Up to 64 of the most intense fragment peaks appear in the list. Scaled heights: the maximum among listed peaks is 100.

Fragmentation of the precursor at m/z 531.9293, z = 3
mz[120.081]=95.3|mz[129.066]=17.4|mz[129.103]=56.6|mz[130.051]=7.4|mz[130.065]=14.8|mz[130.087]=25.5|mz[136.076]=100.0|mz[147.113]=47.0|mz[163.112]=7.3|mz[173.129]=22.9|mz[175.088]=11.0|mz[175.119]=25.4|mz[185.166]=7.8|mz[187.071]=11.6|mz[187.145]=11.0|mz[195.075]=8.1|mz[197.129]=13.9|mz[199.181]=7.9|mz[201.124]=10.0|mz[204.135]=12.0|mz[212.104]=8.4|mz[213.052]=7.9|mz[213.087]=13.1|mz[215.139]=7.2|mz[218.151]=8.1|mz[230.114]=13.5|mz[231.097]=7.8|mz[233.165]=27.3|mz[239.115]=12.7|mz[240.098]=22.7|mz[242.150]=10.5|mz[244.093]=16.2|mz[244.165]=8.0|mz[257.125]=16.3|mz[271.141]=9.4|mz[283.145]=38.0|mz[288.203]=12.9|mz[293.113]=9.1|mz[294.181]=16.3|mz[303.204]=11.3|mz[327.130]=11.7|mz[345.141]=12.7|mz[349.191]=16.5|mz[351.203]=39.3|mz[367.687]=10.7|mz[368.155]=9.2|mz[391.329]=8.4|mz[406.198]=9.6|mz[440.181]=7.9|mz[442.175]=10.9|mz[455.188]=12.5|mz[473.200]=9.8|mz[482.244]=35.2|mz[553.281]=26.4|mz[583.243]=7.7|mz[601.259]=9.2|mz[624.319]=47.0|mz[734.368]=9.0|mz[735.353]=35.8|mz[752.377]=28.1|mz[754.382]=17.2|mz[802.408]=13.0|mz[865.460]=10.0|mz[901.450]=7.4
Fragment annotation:
m/z 147.113: y1 +K
m/z 294.181: y2 +F
m/z 351.203: y3 +G
m/z 482.244: y4 +M
m/z 553.281: y5 +A
m/z 624.319: y6 +A
m/z 752.377: y7 +Q
m/z 865.460: y8 +I
m/z 244.093: b3 +GGE
m/z 345.141: b4 +T
m/z 473.200: b5 +Q
m/z 601.259: b6 +Q
m/z 129.103: y1-H2O
m/z 130.087: y1-NH3
m/z 735.353: y7-NH3
m/z 327.130: b4-H2O
m/z 455.188: b5-H2O
m/z 583.243: b6-H2O
m/z 187.071: internal GE
m/z 212.104: internal TQ-H2O
m/z 213.087: internal ET-H2O
m/z 230.114: internal TQ
m/z 231.097: internal ET
m/z 242.150: internal QI
m/z 257.125: internal QQ
m/z 271.141: internal QAA
m/z 120.081: immonium F
Suggested sequence: GGETQQQIQAAMGFK (very strong, 99%)
Precursor error: +2.7 ppm | Bonds covered: 12 of 14 | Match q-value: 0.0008 | Taxon: Homo sapiens | Measured neutral mass: 1592.766 Da | Termini: one end was not made by the enzyme | Residues the ladder does not order: G1-E3

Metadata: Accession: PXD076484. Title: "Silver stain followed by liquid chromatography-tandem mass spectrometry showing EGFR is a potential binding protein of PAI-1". Sample origin: Homo sapiens. Sample conditions: strain: Panc-1; material: pancreatic ductal adenocarcinoma cells; treatment: pull-down with bait Flag-PAI-1; extract: anti-Flag immunoprecipitate. The proteins were cleaved with trypsin. Setup: Q Exactive Plus, HCD.